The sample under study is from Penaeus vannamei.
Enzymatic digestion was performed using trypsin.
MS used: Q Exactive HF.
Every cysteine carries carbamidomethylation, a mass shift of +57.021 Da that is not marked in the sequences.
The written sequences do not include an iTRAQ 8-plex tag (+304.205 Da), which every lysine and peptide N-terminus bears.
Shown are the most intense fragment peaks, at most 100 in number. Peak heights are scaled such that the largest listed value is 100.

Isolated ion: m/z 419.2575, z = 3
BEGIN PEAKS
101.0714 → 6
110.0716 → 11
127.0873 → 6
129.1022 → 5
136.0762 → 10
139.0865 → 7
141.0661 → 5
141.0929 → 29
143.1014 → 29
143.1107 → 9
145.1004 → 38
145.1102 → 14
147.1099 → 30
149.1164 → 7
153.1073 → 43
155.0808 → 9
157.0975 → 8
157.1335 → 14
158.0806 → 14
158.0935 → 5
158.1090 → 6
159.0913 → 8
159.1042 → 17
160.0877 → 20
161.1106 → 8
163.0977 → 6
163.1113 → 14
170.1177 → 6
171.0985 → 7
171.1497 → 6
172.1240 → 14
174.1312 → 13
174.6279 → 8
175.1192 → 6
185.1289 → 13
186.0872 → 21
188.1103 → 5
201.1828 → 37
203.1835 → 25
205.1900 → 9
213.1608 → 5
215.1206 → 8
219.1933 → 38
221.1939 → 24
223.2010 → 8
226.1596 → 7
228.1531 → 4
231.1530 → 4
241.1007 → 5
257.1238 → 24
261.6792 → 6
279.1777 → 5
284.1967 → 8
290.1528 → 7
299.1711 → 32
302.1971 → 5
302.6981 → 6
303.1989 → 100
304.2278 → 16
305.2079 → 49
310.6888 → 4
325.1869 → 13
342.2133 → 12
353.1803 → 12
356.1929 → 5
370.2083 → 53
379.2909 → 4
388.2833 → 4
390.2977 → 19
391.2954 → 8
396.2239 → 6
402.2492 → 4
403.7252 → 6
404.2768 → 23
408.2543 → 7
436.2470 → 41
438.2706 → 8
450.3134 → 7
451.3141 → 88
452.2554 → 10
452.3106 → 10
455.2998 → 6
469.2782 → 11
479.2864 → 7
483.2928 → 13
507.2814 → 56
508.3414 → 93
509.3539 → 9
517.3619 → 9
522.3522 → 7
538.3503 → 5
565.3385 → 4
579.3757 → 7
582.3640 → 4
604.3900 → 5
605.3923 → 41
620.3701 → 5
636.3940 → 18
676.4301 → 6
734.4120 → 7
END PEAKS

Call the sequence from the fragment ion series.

The precursor at m/z 419.2575 with charge 3+ has a neutral mass of 1254.751 Da.

y series (read from the C-terminus; start 19.018, water plus a proton):
y1 451.3141: +432.2963 = K(+304.21)
y2 522.3522: +71.0381 = A
y3 579.3757: +57.0235 = G
y4 636.3940: +57.0183 = G
Spacing between the final y ion and MH+: 619.36 = unidentified residues

Here is the b series, read from the N-terminus and starting from a proton (1.007):
b1 436.2470: +435.2397 = M with the terminal +304.21
b2 507.2814: +71.0344 = A
b3 620.3701: +113.0887 = L/I
b? 734.4120: +114.0419 = a gap consistent with N, or G + G
Last b ion to whole peptide (MH+, less water): 503.34 = a gap (could be A + K(+304.21), in either order)

The sequence assigned to this spectrum is MALGGAK, and its computed mass is 1254.758 Da. The ladders do not distinguish L from I.

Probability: 98%
Fragment matches:
451.3141 y1
507.2814 b2
305.2079 cleaved tag
436.2470 b1
636.3940 y4
226.1596 y1++
479.2864 a2
522.3522 y2
734.4120 b5
408.2543 a1
579.3757 y3
261.6792 y2++
620.3701 b3
402.2492 y6-NH3++